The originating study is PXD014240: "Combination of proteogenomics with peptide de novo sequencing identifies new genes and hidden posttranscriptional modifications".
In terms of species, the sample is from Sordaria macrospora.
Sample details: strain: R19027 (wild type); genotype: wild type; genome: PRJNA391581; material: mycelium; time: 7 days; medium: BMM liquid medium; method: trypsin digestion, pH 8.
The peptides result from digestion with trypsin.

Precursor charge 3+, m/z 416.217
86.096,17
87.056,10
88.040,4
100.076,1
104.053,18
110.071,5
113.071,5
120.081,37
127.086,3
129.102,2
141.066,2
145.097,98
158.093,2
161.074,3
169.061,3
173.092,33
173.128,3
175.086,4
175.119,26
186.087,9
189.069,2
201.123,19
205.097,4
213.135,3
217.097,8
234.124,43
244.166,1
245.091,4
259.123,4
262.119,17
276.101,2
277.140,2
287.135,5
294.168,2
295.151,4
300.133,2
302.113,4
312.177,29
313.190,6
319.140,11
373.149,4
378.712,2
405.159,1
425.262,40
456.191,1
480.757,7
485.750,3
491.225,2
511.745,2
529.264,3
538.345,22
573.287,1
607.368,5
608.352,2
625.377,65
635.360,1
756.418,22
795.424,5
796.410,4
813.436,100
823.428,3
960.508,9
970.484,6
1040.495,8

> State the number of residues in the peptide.
A total of 11 residues.

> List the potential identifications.
TANFGMSLLHR
ID confidence: secure

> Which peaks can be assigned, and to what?
175.12 y1 +R | 312.18 y2 +H | 425.26 y3 +L | 213.14 y3^2 | 538.35 y4 +L | 625.38 y5 +S | 313.19 y5^2 | 756.42 y6 +M | 378.71 y6^2 | 813.44 y7 +G | 960.51 y8 +F | 480.76 y8^2 | 173.09 b2 +TA | 287.14 b3 +N | 491.23 b5 +FG | 158.09 y1-NH3 | 294.17 y2-H2O | 295.15 y2-NH3 | 607.37 y5-H2O | 608.35 y5-NH3 | 795.42 y7-H2O | 796.41 y7-NH3 | 529.26 y9-NH3^2 | 145.10 a2 | 161.07 int GM-CO | 173.13 int SL-CO | 186.09 int AN | 189.07 int GM | 201.12 int SL | 205.10 int FG | 234.12 int NF-CO | 262.12 int NF | 276.10 int GMS | 319.14 int NFG | 86.10 L/I immonium | 87.06 N immonium | 104.05 M immonium | 110.07 H immonium | 120.08 F immonium

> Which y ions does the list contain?
y1, y2, y3, y4, y5, y6, y7 and y8.